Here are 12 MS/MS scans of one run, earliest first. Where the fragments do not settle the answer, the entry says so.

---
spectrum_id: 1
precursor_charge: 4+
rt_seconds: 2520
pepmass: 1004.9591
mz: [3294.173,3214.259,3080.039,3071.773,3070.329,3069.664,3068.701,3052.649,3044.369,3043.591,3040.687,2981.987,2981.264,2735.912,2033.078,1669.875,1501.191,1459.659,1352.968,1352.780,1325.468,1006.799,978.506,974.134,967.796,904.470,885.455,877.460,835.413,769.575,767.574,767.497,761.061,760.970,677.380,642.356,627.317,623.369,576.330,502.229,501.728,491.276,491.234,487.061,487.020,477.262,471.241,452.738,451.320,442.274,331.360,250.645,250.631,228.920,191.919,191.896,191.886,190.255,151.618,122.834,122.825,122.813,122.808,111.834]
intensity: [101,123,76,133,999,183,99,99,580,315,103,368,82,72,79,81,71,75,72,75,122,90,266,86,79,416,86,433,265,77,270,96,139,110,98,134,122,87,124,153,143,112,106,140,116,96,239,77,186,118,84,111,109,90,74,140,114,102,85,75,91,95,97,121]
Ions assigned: 451.320 (y1 +K(+304.21)), 623.369 (y3 +GD), 501.728 (y6^2 +PS(+79.97)D), 1459.659 (y11), 442.274 (b1 +(+304.21)-H), 642.356 (b3 +AE), 471.241 (b6^2 +QNG), 904.470 (y6-H3PO4), 452.738 (y6-H3PO4^2), 502.229 (y6^2 M+1)
Ranking:
1. (+304.21)-HAEQNGPVDGQGDNPGSQAAEHGADTAVPS(+79.97)DGDK(+304.21) (weak)

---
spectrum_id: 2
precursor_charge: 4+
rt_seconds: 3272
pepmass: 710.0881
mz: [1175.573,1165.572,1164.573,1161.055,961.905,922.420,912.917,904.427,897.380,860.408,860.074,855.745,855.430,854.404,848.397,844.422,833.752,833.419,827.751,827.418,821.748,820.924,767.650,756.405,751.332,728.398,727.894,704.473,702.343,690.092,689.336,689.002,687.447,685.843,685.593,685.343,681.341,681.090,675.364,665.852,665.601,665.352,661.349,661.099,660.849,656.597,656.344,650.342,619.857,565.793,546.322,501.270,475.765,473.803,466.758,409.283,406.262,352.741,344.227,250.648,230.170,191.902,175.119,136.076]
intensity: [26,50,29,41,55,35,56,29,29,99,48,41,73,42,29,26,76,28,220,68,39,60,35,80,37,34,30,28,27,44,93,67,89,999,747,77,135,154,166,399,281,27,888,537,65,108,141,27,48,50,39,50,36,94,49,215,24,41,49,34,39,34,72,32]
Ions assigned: 175.119 (y1 +R), 704.473 (y3 +PK(+304.21)), 352.741 (y3^2), 409.283 (y4^2 +I), 473.803 (y5^2 +E), 619.857 (y7^2 +YE), 727.894 (y9^2 +SE), 756.405 (y10^2 +G), 820.924 (y11^2 +E), 904.427 (y12^2 +S(+79.97)), 689.002 (y14^3 +TR), 406.262 (b1 +(+304.21)-T), 687.447 (y3-NH3), 344.227 (y3-NH3^2), 855.430 (y12-H3PO4^2), 546.322 (b3-H3PO4), 675.364 (b4-H3PO4), 466.758 (b6-H3PO4^2), 751.332 (b11-H3PO4^2), 897.380 (b13-H3PO4^2), 961.905 (b14-H3PO4^2), 685.593 (precursor-H3PO4^4), 136.076 (immonium Y), 685.843 (precursor-H3PO4^4 M+1), 689.336 (y14^3 M+1), 728.398 (y9^2 M+1)
Ranking:
1. (+304.21)-TAS(+79.97)ETRS(+79.97)EGSEYEEIPK(+304.21)R (moderate)
2. (+304.21)-TASET(+79.97)RS(+79.97)EGSEYEEIPK(+304.21)R (very weak)
3. (+304.21)-T(+79.97)ASETRS(+79.97)EGSEYEEIPK(+304.21)R (very weak)
Protein: Protein PRRC2A (Prrc2a, Q7TSC1); Position in protein: 1081-1098

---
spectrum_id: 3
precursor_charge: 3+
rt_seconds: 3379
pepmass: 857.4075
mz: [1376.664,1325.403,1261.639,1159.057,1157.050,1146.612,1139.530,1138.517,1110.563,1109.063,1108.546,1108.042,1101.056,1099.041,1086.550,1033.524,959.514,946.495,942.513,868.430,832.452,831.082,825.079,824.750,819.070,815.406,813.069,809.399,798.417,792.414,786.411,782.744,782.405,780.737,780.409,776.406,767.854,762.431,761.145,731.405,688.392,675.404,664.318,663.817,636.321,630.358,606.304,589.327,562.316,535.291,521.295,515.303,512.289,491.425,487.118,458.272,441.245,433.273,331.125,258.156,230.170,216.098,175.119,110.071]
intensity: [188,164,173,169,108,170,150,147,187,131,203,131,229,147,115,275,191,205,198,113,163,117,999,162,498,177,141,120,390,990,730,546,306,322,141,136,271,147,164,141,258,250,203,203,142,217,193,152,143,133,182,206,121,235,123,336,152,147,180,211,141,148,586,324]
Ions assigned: 175.119 (y1 +R), 458.272 (y4 +PSV), 630.358 (y6 +AT), 731.405 (y7 +T), 832.452 (y8 +T), 946.495 (y9 +N), 1033.524 (y10 +S), 1146.612 (y11 +L), 1261.639 (y12 +D), 1376.664 (y13 +D), 562.316 (b3 +(+304.21)-EAG), 675.404 (b4 +L), 762.431 (b5 +S), 441.245 (y4-NH3), 959.514 (b7-H3PO4), 606.304 (b9-H3PO4^2), 663.817 (b10-H3PO4^2), 824.750 (precursor-H3PO4^3), 110.071 (immonium H), 664.318 (b10-H3PO4^2 M+1)
Ranking:
1. (+304.21)-EAGLSQS(+79.97)HDDLSNTTATPSVR (strong)
2. (+304.21)-EAGLS(+79.97)QSHDDLSNTTATPSVR (very weak)
Calculated mass: 2569.1982 Da; Bond coverage: 13 of 20; Stretches of unproven order: E1-G3, Q6-H8, A16-T17, P18-V20

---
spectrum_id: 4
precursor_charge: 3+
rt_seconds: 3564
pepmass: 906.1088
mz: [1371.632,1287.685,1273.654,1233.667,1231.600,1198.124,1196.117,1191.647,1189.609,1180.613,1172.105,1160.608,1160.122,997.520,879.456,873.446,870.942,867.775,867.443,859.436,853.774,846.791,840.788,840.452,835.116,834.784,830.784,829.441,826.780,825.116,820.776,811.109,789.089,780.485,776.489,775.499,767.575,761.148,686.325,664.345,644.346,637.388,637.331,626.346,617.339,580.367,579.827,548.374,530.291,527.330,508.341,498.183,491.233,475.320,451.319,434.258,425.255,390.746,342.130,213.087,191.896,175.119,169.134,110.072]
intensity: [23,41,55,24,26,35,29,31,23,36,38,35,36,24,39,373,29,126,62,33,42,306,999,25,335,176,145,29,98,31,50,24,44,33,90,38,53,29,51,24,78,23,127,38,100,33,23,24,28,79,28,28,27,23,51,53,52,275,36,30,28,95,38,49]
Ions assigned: 175.119 (y1 +R), 527.330 (y5), 780.485 (y7 +PR), 390.746 (y7^2), 434.258 (b1 +(+304.21)-E), 425.255 (y8-H3PO4^2), 1233.667 (y12-H3PO4), 617.339 (y12-H3PO4^2), 530.291 (b7-H3PO4^2), 579.827 (b8-H3PO4^2), 1287.685 (b9-H3PO4), 644.346 (b9-H3PO4^2), 873.446 (precursor-H3PO4^3)
Ranking:
1. (+304.21)-ES(+79.97)SREALVEPASES(+79.97)PRPALAR (weak)
2. (+304.21)-ESS(+79.97)REALVEPASES(+79.97)PRPALAR (weak)
Protein: Na(+)/H(+) exchange regulatory cofactor NHE-RF1 (Nherf1, P70441); Position in protein: 262-282

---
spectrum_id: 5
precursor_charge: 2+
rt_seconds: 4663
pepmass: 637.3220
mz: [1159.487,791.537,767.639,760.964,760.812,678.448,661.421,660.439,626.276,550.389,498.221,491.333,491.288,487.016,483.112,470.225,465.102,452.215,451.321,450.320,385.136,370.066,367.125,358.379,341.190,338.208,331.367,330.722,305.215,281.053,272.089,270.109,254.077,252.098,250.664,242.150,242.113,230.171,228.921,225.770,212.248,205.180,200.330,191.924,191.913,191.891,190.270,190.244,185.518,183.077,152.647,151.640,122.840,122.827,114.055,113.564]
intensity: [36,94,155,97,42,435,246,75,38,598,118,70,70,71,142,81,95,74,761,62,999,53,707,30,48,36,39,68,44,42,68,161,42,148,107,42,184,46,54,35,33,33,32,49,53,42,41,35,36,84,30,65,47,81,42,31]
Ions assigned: 451.321 (y1 +K(+304.21)), 550.389 (y2 +V), 678.448 (y3 +Q), 791.537 (y4 +I), 114.055 (b1 +(+42.01)-A), 281.053 (b2 +S(+79.97)), 483.112 (b4 +SD), 660.439 (y3-H2O), 661.421 (y3-NH3), 183.077 (b2-H3PO4), 270.109 (b3-H3PO4), 385.136 (b4-H3PO4), 465.102 (b4-H2O), 498.221 (b5-H3PO4), 626.276 (b6-H3PO4), 242.150 (int. IQ), 370.066 (int. S(+79.97)SD), 305.215 (whole tag)
Ranking:
1. (+42.01)-AS(+79.97)SDIQVK(+304.21) (strong)
Calculated mass: 1272.6287 Da; Bond coverage: 6 of 7; Protein: Stathmin (Stmn1, P54227); Position in protein: 2-9; Stretches of unproven order: S3-D4

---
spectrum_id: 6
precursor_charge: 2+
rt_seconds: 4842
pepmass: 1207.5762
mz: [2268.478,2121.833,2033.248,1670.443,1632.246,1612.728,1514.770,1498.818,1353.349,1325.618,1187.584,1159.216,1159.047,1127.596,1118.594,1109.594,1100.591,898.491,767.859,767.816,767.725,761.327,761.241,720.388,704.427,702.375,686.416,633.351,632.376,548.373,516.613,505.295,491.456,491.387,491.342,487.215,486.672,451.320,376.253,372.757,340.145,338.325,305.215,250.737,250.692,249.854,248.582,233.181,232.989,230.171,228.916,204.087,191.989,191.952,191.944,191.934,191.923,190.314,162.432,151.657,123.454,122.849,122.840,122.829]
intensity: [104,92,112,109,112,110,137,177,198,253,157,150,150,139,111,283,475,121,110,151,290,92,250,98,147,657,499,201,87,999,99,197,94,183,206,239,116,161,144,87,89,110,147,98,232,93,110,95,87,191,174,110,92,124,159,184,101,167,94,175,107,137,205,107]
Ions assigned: 451.320 (y1 +K(+304.21)), 548.373 (y2 +P), 376.253 (b1 +(+304.21)-A), 505.295 (b2 +E), 633.351 (b3 +Q), 1612.728 (b12), 704.427 (y4-H3PO4), 702.375 (b4-H3PO4), 898.491 (b6-H3PO4), 1187.584 (b9-H3PO4), 1514.770 (b12-H3PO4), 305.215 (whole tag)
Ranking:
1. (+304.21)-AEQS(+79.97)PVSSDVEVSS(+79.97)PK(+304.21) (weak)
2. (+304.21)-AEQSPVSS(+79.97)DVEVSS(+79.97)PK(+304.21) (very weak)
3. (+304.21)-AEQSPVS(+79.97)SDVEVSS(+79.97)PK(+304.21) (very weak)
4. (+304.21)-AEQS(+79.97)PVSSDVEVS(+79.97)SPK(+304.21) (very weak)

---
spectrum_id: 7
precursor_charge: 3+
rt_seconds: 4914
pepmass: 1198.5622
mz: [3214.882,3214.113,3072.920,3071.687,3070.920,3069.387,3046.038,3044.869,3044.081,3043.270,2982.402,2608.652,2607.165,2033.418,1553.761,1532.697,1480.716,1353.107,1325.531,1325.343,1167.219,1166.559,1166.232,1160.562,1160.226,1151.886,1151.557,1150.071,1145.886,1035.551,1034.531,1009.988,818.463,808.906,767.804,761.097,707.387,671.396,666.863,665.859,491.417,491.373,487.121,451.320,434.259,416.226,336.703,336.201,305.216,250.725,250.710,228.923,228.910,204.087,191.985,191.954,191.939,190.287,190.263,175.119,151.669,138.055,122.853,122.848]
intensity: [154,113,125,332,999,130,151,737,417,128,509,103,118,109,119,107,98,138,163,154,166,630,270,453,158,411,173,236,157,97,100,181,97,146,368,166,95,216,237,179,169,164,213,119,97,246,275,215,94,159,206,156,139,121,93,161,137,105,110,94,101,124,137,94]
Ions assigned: 175.119 (y1 +R), 416.226 (y4 +PGS), 671.396 (y6 +VR), 336.201 (y6^2), 665.859 (y13^2), 434.259 (b1 +(+304.21)-E), 818.463 (b5), 1034.531 (b7 +TD), 808.906 (y16-NH3^2), 305.216 (whole tag)
Ranking:
1. (+304.21)-ELAEATDT(+79.97)QTDGTGADTSDASSVSLDVRPGSR (very weak)
2. (+304.21)-ELAEAT(+79.97)DTQTDGTGADTSDASSVSLDVRPGSR (very weak)
3. (+304.21)-ELAEATDTQT(+79.97)DGTGADTSDASSVSLDVRPGSR (very weak)

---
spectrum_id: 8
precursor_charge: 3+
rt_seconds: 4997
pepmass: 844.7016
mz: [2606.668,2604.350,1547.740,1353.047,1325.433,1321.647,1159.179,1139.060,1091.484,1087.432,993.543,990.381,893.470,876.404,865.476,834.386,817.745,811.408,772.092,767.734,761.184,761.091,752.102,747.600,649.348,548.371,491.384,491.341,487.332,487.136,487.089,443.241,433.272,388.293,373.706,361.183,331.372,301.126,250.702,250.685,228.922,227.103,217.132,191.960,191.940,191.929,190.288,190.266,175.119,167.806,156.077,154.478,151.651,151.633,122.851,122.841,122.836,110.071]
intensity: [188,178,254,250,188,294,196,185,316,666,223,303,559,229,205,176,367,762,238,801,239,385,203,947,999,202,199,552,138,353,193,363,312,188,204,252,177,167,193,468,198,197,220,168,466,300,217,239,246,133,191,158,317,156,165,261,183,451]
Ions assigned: 156.077 (y1 +H), 990.381 (y9), 1087.432 (y10 +P), 433.272 (b1 +(+304.21)-Q), 649.348 (b3 +SE), 893.470 (b5 +PF), 865.476 (a5), 110.071 (immonium H)
Ranking:
1. (+304.21)-QSEPFVASQS(+79.97)PPYEDGSADH (weak)
2. (+304.21)-QSEPFVAS(+79.97)QSPPYEDGSADH (very weak)
Protein: Potassium channel subfamily K member 1 (Kcnk1, O08581); Position in protein: 317-336

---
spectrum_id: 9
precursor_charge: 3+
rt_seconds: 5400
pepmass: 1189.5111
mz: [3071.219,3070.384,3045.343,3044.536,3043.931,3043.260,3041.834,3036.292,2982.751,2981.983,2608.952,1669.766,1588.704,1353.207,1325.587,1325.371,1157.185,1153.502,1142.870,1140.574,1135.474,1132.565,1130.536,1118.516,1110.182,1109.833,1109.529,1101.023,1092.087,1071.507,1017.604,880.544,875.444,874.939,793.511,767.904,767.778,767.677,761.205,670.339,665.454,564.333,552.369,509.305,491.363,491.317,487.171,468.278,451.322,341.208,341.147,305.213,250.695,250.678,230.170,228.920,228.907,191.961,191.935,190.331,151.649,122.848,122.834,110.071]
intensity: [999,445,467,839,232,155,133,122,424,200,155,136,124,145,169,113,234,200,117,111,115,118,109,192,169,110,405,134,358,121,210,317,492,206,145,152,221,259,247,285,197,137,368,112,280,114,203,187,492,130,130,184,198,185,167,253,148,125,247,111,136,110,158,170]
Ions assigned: 451.322 (y1 +K(+304.21)), 552.369 (y2 +T), 665.454 (y3 +I), 793.511 (y4 +Q), 880.544 (y5 +S), 1017.604 (y6 +H), 509.305 (y6^2), 874.939 (y12^2), 1109.529 (y16^2), 468.278 (b1 +(+304.21)-Y), 670.339 (b3 +SD), 564.333 (y7-H2O^2), 1101.023 (y16-NH3^2), 341.147 (int. PEN), 110.071 (immonium H), 305.213 (whole tag)
Ranking:
1. (+304.21)-YSDT(+79.97)TDS(+79.97)DPENEPFDEDQHSQITK(+304.21) (very weak)
2. (+304.21)-YSDTT(+79.97)DS(+79.97)DPENEPFDEDQHSQITK(+304.21) (very weak)
3. (+304.21)-YSDT(+79.97)T(+79.97)DSDPENEPFDEDQHSQITK(+304.21) (very weak)
Protein: Phosphatidylinositol 3,4,5-trisphosphate 3-phosphatase and dual-specificity protein phosphatase PTEN (Pten, O08586); Position in protein: 379-402

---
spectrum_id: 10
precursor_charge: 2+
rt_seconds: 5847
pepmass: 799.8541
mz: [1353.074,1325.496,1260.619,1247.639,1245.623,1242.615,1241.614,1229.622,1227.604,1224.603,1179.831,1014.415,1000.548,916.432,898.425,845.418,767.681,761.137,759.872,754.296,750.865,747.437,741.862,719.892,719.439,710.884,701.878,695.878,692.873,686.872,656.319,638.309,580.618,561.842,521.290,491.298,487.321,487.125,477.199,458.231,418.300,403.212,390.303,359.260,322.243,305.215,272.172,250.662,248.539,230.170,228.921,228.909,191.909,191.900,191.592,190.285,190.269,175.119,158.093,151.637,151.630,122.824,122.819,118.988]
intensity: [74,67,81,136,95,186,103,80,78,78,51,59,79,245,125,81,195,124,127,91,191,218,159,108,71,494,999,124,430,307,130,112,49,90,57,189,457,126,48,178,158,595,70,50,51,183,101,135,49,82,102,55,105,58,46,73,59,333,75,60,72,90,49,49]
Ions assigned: 175.119 (y1 +R), 403.212 (y3 +PM), 754.296 (y6 +PSS(+79.97)), 1014.415 (y8 +PY), 418.300 (b1 +(+304.21)-L), 845.418 (b4 +S(+79.97)PY), 158.093 (y1-NH3), 656.319 (y6-H3PO4), 916.432 (y8-H3PO4), 487.321 (b2-H3PO4), 747.437 (b4-H3PO4), 390.303 (a1), 750.865 (precursor-H3PO4^2), 305.215 (whole tag)
Ranking:
1. (+304.21)-LS(+79.97)PYPSS(+79.97)PMR (strong)
2. (+304.21)-LS(+79.97)PYPS(+79.97)SPMR (very weak)
Calculated mass: 1597.6937 Da; Bond coverage: 5 of 9; Protein: WD repeat-containing protein 47 (Wdr47, Q8CGF6); Position in protein: 291-300; Stretches of unproven order: P3-Y4, P5-S7, P8-M9

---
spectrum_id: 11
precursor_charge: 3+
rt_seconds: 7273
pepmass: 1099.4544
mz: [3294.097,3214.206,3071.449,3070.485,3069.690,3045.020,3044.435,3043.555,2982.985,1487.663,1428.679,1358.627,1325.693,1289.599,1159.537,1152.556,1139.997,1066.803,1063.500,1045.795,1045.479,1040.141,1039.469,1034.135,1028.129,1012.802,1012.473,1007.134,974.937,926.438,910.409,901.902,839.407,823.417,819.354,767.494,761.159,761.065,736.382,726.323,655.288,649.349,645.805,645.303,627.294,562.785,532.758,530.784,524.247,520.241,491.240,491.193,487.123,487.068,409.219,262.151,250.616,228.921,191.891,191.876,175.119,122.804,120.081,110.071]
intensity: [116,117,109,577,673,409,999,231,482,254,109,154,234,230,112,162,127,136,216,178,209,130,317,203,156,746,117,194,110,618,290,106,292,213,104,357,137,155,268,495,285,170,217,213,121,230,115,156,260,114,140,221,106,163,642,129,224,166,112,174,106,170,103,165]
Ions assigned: 175.119 (y1 +R), 262.151 (y2 +S), 409.219 (y3 +F), 524.247 (y4 +D), 655.288 (y5 +M), 726.323 (y6 +A), 839.407 (y7 +L), 926.438 (y8 +S), 1063.500 (y9 +H), 1289.599 (y11 +PE), 645.303 (y11^2), 649.349 (b3 +(+304.21)-SEQ), 736.382 (b4 +S), 823.417 (b5 +S), 1358.627 (y12-H3PO4), 1487.663 (y13-H3PO4), 910.409 (y16-H3PO4^2), 974.937 (y17-H3PO4^2), 1039.469 (b7-H3PO4), 1152.556 (b8-H3PO4), 1428.679 (b10-H3PO4), 1066.803 (precursor-H3PO4^3), 110.071 (immonium H), 120.081 (immonium F), 645.805 (y11^2 M+1)
Ranking:
1. (+304.21)-SEQSSM(+15.99)S(+79.97)IEFGQES(+79.97)PEHSLAMDFSR (strong)
2. (+304.21)-SEQSS(+79.97)M(+15.99)SIEFGQES(+79.97)PEHSLAMDFSR (very weak)
Calculated mass: 3295.3412 Da; Bond coverage: 13 of 24; Protein: Microtubule-associated protein 1B (Map1b, P14873); Position in protein: 1636-1660; Stretches of unproven order: S1-Q3, M6-S14, P15-E16

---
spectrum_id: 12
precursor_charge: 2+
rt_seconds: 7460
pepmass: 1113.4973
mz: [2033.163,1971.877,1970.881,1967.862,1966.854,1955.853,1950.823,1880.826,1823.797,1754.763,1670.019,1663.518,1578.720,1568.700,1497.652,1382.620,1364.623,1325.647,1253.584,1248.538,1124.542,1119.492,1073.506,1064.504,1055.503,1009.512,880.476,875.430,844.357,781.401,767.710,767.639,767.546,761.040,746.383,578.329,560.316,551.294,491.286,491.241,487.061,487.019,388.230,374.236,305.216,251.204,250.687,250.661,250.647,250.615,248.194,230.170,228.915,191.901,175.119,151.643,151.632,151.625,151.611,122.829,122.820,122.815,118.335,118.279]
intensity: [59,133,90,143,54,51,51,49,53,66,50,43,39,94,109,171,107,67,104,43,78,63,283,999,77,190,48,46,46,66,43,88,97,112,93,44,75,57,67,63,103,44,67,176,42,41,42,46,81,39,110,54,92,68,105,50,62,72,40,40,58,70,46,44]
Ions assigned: 175.119 (y1 +R), 388.230 (y4 +GGV), 551.294 (y5 +Y), 781.401 (y7 +MV), 880.476 (y8 +V), 1009.512 (y9 +E), 1124.542 (y10 +D), 1253.584 (y11 +E), 1382.620 (y12 +E), 1497.652 (y13 +D), 1568.700 (y14 +A), 1754.763 (y15 +W), 844.357 (b4), 1364.623 (y12-H2O), 560.316 (b2-H3PO4), 746.383 (b4-H3PO4), 875.430 (b5-H3PO4), 1119.492 (b7-H3PO4), 1248.538 (b8-H3PO4), 1064.504 (precursor-H3PO4^2), 305.216 (whole tag)
Ranking:
1. (+304.21)-S(+79.97)WADEEDEVMVYGGVR (very strong)
Calculated mass: 2224.9673 Da; Bond coverage: 12 of 15; Protein: Death-associated protein kinase 1 (Dapk1, Q80YE7); Position in protein: 1115-1130; Stretches of unproven order: M10-V11, G13-V15

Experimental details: Organism: Mus musculus. Recorded for this sample: material: whole brain; time: postnatal day 21; extract: phosphopeptide immunoaffinity enrichment. The digesting enzyme was trypsin. Fragmentation: HCD; instrument: Orbitrap Fusion.